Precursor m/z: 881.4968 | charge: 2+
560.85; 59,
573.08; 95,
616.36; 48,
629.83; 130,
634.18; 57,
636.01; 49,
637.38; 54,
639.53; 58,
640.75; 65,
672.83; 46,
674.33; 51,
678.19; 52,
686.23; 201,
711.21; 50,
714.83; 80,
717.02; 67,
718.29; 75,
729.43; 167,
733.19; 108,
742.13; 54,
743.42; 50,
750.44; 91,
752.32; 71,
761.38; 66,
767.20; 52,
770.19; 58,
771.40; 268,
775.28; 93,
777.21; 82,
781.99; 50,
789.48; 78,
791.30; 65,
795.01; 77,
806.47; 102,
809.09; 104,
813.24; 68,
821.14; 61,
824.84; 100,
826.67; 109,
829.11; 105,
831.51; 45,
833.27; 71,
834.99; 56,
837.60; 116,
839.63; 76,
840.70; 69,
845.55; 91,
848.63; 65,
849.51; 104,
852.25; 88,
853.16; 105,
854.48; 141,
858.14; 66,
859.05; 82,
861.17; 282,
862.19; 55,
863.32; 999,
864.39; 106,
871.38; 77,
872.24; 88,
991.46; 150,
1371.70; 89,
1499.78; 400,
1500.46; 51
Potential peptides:
1) (tmtpro)-GPNVVGPYGLLQPF: probable
Mods: a TMTpro tag on the N-terminus; Error: +0.3 ppm; Intensity explained: 16%; Protein match: NADH-ubiquinone oxidoreductase chain 1 (MT-ND1, P03886); Location: 36-49; Species: Homo sapiens; Observed mass: 1760.979 Da; Peptide ends: one end was not made by the enzyme; Order not shown by the fragments: G1-V5, G6-Y8, G9-L11, P13-F14
Annotation: 674.33: y6 | 991.46: y9 +GPY | 771.40: b5 | 1371.70: b11 | 1499.78: b12 +Q | 743.42: a5 | 872.24: p-18^2

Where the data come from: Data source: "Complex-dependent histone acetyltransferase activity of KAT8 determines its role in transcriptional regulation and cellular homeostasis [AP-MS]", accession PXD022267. The specimen is from Homo sapiens. enzyme=trypsin. MS2 spectra: CID, acquired on Orbitrap Fusion Lumos. Fragments were measured at unit resolution, so match them within 0.5 m/z.